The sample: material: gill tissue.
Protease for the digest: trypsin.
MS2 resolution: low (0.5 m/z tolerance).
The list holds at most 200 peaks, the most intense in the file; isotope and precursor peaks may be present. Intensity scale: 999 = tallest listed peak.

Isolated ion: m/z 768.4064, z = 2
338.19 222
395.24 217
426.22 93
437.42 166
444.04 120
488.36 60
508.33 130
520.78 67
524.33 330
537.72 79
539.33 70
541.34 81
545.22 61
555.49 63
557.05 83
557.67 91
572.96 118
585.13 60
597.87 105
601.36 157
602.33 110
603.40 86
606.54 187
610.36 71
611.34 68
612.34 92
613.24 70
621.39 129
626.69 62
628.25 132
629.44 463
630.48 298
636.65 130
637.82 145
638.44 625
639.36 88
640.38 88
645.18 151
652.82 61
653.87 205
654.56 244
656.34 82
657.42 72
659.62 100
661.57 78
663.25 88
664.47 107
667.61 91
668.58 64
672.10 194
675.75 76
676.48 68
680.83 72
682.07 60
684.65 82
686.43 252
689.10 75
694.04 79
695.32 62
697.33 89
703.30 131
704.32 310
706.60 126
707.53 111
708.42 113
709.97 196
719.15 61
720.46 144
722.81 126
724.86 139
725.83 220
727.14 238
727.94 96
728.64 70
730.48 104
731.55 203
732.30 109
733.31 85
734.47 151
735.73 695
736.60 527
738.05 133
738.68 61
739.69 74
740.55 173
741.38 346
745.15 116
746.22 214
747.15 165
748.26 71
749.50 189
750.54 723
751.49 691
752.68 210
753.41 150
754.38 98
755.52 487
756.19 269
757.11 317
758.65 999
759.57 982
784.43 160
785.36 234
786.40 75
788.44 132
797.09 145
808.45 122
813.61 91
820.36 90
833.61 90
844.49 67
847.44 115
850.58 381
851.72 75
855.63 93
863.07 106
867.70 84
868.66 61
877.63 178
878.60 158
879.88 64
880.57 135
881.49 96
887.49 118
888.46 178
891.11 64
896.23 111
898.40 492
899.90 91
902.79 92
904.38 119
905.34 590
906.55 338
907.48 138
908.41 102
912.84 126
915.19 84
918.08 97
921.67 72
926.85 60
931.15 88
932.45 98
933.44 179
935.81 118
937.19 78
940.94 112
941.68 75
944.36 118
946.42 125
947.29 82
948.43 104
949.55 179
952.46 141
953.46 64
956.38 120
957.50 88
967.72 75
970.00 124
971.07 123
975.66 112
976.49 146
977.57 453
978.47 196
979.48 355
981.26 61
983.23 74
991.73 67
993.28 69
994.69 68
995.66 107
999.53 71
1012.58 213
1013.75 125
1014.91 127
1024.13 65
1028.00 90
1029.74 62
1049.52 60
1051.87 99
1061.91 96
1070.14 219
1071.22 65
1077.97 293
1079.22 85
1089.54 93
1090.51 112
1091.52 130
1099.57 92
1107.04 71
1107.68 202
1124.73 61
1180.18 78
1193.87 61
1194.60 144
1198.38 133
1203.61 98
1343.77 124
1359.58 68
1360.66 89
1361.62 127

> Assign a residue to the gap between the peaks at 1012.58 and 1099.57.
Between the peaks lies a gap of 86.99, matching serine (S), for which the residue mass is 87.03.

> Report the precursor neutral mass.
By the relation M = (m/z − 1.00728) × 2, M is 1534.798 Da.

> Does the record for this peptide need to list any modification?
No modification to report.

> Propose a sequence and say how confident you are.
IDLSQEVLNSVYR
Conf.: very strong
Other possibilities: -

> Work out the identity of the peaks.
m/z 338.19: y2
m/z 524.33: y4
m/z 638.44: y5
m/z 751.49: y6
m/z 850.58: y7
m/z 979.48: y8
m/z 1107.68: y9
m/z 1194.60: y10
m/z 686.43: b6
m/z 1012.58: b9
m/z 1099.57: b10
m/z 621.39: y5-17
m/z 539.33: b5-18
m/z 880.57: b8-18
m/z 1343.77: b12-18
m/z 639.36: y5 M+1
m/z 752.68: y6 M+1
m/z 851.72: y7 M+1
m/z 1013.75: b9 M+1

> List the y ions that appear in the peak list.
y2, y4, y5, y6, y7, y8, y9 and y10.

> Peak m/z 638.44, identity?
m/z 638.44 is assigned as y5, that is, the last 5 residues (NSVYR), charge 1+.

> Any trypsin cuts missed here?
Missed cleavages: none.